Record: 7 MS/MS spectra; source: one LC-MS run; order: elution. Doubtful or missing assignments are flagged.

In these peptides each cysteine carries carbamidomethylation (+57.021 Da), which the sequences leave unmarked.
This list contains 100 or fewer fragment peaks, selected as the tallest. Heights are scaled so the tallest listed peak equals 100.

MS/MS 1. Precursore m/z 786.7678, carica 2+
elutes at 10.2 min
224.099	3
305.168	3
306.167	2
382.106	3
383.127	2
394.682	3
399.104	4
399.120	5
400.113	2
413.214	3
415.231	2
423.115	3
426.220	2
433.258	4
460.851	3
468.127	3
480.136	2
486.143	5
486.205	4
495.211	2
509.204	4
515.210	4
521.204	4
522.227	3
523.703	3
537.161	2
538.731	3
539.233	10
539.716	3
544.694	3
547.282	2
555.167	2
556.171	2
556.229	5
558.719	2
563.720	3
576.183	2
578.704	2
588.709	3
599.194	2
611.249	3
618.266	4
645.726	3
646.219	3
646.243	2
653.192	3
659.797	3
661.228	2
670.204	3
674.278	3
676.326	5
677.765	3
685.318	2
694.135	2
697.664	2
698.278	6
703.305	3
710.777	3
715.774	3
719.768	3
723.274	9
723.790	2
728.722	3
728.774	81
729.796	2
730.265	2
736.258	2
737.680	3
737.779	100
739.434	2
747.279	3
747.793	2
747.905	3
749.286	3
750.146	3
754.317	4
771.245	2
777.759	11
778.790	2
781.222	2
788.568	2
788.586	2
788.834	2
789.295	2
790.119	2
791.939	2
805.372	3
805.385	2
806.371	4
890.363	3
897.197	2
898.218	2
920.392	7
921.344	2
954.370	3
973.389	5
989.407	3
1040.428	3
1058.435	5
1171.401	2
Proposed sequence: [-17.0265]-QGDDSS[+79.9663]DEEDKER [0.98]
Precursor neutral mass: 1571.521 Da
Peak annotations:
- 547.282: y4+
- 676.326: y5+
- 805.372: y6+
- 920.392: y7+
- 399.120: b4+
- 486.143: b5+
- 897.197: b8+
- 415.231: y3-NH3+
- 394.682: y6-NH3++
- 989.407: y8-H3PO4+
- 495.211: y8-H3PO4++
- 538.731: y9-H3PO4++
- 578.704: y9-H2O++
- 468.127: b5-H2O+
- 555.167: b6-H3PO4+
- 670.204: b7-H3PO4+
- 1171.401: b11-H3PO4+
- 737.779: parent-H3PO4++
- 777.759: parent-H2O++

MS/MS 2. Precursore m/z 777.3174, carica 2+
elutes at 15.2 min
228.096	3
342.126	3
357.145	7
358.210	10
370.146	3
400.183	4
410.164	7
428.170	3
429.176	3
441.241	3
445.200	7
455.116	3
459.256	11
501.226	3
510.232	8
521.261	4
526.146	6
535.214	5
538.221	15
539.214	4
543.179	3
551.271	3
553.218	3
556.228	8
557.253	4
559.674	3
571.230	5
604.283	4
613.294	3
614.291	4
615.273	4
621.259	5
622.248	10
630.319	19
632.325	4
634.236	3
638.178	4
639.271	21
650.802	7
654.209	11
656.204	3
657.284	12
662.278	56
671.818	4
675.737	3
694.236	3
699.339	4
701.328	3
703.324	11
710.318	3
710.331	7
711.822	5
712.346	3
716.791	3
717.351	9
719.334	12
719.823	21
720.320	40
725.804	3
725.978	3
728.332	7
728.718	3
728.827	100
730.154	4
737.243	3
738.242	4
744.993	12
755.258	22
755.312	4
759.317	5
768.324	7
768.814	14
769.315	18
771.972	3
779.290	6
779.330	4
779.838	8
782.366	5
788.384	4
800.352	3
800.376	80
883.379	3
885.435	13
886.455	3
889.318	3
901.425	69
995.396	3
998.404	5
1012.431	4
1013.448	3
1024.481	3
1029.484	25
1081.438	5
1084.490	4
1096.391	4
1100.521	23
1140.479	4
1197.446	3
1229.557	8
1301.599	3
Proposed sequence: ETPSSS[+79.9663]PASPQETR [0.40]; else ETPSS[+79.9663]SPASPQETR [0.35]; else ETPS[+79.9663]SSPASPQETR [0.15]
These differ only in where the modification sits.
Precursor neutral mass: 1552.620 Da
Peak annotations (first sequence):
- 630.319: y5+
- 717.351: y6+
- 788.384: y7+
- 885.435: y8+
- 662.278: y12++
- 613.294: y5-NH3+
- 699.339: y6-H2O+
- 571.230: b6-H3PO4+
- 728.332: parent-H3PO4++
- 768.324: parent-H2O++
- 768.814: parent-NH3++
- 769.315: parent-NH3++ isotope

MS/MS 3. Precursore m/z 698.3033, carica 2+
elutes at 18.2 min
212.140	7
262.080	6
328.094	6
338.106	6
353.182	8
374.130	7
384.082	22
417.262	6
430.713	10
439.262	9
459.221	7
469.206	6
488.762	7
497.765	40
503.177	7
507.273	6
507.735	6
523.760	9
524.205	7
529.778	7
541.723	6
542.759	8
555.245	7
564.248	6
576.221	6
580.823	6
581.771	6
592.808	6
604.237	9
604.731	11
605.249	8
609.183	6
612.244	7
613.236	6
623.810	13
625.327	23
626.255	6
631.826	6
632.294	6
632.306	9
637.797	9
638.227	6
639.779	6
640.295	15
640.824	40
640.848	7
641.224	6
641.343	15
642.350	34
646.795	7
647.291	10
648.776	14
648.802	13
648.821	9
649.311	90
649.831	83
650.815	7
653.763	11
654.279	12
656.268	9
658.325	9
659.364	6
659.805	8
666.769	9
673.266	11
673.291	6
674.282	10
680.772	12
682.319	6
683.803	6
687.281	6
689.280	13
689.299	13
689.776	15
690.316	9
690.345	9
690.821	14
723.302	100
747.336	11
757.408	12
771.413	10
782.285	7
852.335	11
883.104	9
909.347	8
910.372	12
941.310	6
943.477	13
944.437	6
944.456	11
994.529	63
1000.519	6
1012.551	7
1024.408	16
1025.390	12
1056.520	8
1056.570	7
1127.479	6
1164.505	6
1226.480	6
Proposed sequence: GLGGSDGEPASGS[+79.9663]PK [0.80]; else GLGGSDGEPAS[+79.9663]GSPK [0.10]
These differ only in where the modification sits.
Precursor neutral mass: 1394.592 Da
Peak annotations (first sequence):
- 626.255: y6+
- 723.302: y7+
- 852.335: y8+
- 1024.408: y10+
- 613.236: y13++
- 673.291: b8+
- 625.327: y7-H3PO4+
- 576.221: y12-NH3++
- 1127.479: y13-H3PO4+
- 564.248: y13-H3PO4++
- 604.237: y13-H2O++
- 604.731: y13-NH3++
- 469.206: b6-H2O+
- 649.311: parent-H3PO4++
- 689.280: parent-H2O++
- 689.776: parent-NH3++

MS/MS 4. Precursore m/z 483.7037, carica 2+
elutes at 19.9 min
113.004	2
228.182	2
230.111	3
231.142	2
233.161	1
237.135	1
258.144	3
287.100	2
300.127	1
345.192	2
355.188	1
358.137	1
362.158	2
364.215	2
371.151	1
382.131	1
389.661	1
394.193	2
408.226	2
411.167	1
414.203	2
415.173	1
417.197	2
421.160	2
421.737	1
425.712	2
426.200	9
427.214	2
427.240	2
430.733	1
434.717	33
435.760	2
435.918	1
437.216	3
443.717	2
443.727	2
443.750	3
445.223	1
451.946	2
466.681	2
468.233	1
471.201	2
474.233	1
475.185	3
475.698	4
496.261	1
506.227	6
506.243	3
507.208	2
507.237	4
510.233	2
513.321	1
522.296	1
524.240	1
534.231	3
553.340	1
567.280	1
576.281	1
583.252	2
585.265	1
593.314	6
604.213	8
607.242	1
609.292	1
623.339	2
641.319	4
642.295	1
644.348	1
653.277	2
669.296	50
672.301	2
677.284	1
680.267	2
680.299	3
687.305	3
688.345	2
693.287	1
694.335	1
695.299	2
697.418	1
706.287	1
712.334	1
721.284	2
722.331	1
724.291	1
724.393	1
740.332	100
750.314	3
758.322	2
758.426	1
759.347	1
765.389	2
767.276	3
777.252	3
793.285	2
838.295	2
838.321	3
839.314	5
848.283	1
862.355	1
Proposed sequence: KAYS[+79.9663]FDR [0.95]
Precursor neutral mass: 965.393 Da
Peak annotations:
- 437.216: y3+
- 604.213: y4+
- 767.276: y5+
- 838.321: y6+
- 506.243: y4-H3PO4+
- 669.296: y5-H3PO4+
- 740.332: y6-H3PO4+
- 345.192: b3-H2O+
- 434.717: parent-H3PO4++
- 475.185: parent-NH3++

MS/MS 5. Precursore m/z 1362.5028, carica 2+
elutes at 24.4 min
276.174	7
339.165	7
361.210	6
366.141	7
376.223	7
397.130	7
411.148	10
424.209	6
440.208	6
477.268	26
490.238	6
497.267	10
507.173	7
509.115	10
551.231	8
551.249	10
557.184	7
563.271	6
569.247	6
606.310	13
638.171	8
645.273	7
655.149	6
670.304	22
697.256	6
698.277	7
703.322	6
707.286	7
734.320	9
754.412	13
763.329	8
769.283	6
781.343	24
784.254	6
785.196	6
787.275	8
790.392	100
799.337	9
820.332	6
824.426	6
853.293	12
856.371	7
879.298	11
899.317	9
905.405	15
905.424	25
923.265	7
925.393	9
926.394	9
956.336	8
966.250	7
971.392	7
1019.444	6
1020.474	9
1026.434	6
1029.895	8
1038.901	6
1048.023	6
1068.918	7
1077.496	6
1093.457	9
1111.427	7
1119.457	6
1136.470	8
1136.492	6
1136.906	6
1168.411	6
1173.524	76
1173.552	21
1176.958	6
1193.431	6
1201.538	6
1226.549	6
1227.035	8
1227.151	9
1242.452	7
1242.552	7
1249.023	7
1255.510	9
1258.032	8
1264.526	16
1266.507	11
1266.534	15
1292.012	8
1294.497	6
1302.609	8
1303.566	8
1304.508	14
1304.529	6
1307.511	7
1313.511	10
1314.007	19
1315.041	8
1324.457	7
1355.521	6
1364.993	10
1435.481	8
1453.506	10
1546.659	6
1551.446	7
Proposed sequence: EQLS[+79.9663]ETEGS[+79.9663]GEDEPGNDPSETTQK [0.65]; else EQLSET[+79.9663]EGS[+79.9663]GEDEPGNDPSETTQK [0.30]
These differ only in where the modification sits.
Precursor neutral mass: 2722.991 Da
Peak annotations (first sequence):
- 376.223: y3+
- 477.268: y4+
- 606.310: y5+
- 790.392: y7+
- 905.424: y8+
- 1019.444: y9+
- 1173.552: y11+
- 1546.659: y14+
- 1168.411: y21-H2O++
- 1249.023: y23-H3PO4++
- 440.208: b4-H3PO4+
- 569.247: b5-H3PO4+
- 670.304: b6-H3PO4+
- 799.337: b7-H3PO4+
- 879.298: b7-H2O+
- 856.371: b8-H3PO4+
- 1324.457: b12-H3PO4+
- 1453.506: b13-H3PO4+
- 1313.511: parent-H3PO4++
- 1314.007: parent-H3PO4++ isotope

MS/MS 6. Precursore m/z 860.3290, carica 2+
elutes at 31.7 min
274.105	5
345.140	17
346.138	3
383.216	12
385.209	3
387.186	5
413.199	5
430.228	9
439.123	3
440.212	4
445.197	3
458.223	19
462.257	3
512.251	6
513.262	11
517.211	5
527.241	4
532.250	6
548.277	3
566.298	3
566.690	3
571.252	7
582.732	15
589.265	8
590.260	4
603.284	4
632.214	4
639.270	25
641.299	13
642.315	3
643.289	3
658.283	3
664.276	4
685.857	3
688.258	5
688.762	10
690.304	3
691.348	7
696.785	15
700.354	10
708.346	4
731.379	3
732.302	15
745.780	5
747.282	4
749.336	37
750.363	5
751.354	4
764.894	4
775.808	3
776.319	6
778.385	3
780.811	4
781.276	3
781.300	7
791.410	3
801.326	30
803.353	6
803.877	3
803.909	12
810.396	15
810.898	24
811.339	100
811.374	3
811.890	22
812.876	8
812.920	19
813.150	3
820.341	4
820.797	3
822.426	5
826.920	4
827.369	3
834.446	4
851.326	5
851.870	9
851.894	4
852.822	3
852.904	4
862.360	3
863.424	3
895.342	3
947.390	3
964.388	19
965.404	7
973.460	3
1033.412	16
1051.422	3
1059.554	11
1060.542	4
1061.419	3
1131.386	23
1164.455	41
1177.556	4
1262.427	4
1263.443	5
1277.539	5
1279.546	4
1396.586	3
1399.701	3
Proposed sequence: ASADLMS[+79.9663]YCEEHAR [0.99]
Precursor neutral mass: 1718.643 Da
Peak annotations:
- 383.216: y3+
- 512.251: y4+
- 641.299: y5+
- 801.326: y6+
- 964.388: y7+
- 1131.386: y8+
- 1262.427: y9+
- 688.258: y10++
- 745.780: y11++
- 781.300: y12++
- 345.140: b4+
- 458.223: b5+
- 589.265: b6+
- 1033.412: y8-H3PO4+
- 517.211: y8-H3PO4++
- 1164.455: y9-H3PO4+
- 582.732: y9-H3PO4++
- 1277.539: y10-H3PO4+
- 639.270: y10-H3PO4++
- 696.785: y11-H3PO4++
- 732.302: y12-H3PO4++
- 775.808: y13-H3PO4++
- 440.212: b5-H2O+
- 571.252: b6-H2O+
- 658.283: b7-H3PO4+
- 688.762: b12-H3PO4++
- 430.228: a5+
- 811.339: parent-H3PO4++
- 851.326: parent-H2O++
- 387.186: int SADL

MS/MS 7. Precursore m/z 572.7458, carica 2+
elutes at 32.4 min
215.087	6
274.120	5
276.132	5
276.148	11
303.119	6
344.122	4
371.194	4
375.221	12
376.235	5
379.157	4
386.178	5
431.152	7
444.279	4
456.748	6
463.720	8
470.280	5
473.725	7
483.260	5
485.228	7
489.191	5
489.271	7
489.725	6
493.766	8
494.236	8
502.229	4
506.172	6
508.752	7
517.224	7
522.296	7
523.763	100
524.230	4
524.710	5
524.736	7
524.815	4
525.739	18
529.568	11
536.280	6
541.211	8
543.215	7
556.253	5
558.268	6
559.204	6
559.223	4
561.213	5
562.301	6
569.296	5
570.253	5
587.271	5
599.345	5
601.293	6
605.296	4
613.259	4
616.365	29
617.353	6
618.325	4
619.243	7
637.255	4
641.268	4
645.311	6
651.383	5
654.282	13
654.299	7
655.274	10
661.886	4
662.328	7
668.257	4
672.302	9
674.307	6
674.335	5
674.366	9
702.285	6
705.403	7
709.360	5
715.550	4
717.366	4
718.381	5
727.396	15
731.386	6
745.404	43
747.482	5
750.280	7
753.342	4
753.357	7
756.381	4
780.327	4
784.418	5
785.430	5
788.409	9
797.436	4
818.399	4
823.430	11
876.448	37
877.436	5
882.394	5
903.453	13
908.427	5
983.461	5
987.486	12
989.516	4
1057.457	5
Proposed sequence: S[+79.9663]TMEQLVEK [0.90]; else ST[+79.9663]MEQLVEK [0.10]
These differ only in where the modification sits.
Precursor neutral mass: 1143.477 Da
Peak annotations (first sequence):
- 375.221: y3+
- 616.365: y5+
- 745.404: y6+
- 876.448: y7+
- 599.345: y5-NH3+
- 727.396: y6-H2O+
- 431.152: b4-H3PO4+
- 559.223: b5-H3PO4+
- 672.302: b6-H3PO4+
- 523.763: parent-H3PO4++
- 371.194: int EQL
- 502.229: int MEQL

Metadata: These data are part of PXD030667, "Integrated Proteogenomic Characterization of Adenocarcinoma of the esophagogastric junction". The origin of the sample is Homo sapiens. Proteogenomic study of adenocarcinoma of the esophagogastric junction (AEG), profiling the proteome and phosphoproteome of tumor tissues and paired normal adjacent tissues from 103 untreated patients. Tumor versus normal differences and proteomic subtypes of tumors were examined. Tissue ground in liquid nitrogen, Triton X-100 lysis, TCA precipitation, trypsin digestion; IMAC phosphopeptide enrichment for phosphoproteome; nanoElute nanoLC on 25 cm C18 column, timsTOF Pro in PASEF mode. Digestion enzyme: trypsin.